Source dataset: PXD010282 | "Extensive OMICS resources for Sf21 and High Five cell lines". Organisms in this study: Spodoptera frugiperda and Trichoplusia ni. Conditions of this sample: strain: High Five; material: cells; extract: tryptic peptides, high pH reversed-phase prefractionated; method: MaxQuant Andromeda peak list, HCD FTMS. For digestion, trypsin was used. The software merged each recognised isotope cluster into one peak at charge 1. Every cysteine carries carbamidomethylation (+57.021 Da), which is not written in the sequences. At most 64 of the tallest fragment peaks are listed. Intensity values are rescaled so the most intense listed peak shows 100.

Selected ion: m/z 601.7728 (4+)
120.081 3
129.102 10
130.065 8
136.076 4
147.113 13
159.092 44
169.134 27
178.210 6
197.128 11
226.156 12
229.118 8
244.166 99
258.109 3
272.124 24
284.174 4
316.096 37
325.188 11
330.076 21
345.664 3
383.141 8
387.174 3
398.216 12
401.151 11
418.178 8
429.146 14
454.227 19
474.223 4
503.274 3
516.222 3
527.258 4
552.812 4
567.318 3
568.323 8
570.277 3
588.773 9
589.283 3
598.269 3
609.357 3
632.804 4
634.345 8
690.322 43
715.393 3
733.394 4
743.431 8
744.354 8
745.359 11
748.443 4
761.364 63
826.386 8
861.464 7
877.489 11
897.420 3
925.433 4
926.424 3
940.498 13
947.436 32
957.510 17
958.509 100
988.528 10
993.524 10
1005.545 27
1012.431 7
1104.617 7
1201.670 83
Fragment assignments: 147.113 y1 +K | 284.174 y2 +H | 398.216 y3 +N | 527.258 y4 +E | 690.322 y5 +Y | 345.664 y5++ | 761.364 y6 +A | 947.436 y7 +W | 474.223 y7++ | 129.102 y1-H2O | 316.096 b3-H2O | 516.222 b5-H2O | 1012.431 b9-H2O | 136.076 Imm-Y | 159.092 Imm-W
Likeliest peptide: EGM(+15.99)VTMHDILDAQWAYENHK - good, 90%
Mods: oxidation on M3
Elemental formula: C104H154N28O34S2
Calculated monoisotopic mass: 2403.0624 Da
Error: -0.1 ppm
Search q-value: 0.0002
Residues the ladder does not order: E1-Q13